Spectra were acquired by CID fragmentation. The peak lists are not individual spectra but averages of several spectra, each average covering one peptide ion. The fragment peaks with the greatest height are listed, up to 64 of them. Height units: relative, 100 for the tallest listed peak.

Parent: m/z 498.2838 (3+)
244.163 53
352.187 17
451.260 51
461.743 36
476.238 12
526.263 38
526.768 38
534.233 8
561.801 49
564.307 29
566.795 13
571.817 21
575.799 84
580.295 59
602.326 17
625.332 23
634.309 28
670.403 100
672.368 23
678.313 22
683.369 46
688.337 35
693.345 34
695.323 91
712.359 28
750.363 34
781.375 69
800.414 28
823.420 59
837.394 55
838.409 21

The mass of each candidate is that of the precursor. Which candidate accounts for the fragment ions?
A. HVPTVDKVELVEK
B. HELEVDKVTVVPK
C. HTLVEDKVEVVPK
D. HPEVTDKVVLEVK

Candidate C.

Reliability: 0.99
Identified fragments:
670.403 y6
695.323 b6
575.799 b10(2+)
823.420 b7
580.295 b5
244.163 y2
451.260 b4
526.768 b9(2+) isotope
526.263 b9(2+)
461.743 b8(2+)
625.332 b11(2+)
352.187 b3
566.795 b10-18(2+)